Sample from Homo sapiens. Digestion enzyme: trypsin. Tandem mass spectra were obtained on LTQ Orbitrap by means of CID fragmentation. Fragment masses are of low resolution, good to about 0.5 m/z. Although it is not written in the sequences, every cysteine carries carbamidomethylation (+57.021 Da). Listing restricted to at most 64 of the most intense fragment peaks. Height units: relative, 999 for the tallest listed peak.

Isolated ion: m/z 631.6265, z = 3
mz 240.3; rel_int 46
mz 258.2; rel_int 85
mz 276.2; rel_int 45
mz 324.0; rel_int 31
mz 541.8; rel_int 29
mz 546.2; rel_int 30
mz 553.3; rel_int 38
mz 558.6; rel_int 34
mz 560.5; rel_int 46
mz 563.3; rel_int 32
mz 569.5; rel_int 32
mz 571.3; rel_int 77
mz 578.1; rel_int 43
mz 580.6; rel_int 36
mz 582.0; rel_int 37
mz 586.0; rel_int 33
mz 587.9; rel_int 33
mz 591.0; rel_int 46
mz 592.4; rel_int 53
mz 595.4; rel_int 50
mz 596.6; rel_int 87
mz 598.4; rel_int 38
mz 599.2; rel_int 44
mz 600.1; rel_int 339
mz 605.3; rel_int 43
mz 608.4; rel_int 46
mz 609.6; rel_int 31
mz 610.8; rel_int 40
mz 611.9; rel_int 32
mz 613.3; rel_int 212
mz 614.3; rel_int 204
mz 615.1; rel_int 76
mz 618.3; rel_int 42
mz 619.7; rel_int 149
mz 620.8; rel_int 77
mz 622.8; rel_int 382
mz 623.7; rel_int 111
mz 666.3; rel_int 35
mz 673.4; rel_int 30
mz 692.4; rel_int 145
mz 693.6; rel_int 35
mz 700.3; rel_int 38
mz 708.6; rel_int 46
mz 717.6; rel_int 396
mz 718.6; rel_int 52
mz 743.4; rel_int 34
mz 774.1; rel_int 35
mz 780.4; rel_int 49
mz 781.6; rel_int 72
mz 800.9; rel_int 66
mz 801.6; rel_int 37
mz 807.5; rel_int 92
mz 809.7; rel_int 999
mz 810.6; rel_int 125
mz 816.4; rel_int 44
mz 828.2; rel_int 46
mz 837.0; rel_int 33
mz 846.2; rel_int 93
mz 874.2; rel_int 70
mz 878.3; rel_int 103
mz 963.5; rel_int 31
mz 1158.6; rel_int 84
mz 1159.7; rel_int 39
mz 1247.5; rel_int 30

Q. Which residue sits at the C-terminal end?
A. Lysine, i.e. K.

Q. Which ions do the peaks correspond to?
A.
mz,ion
276.2,y2
963.5,y8
717.6,y13++
781.6,y14++
846.2,y15++
816.4,b8
1247.5,b12
809.7,b15++
258.2,y2-H2O

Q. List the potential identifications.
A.
* AMEKPASTNSDDVRDEK 99%

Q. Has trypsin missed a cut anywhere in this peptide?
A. The chain stayed uncut after R14, which makes 1.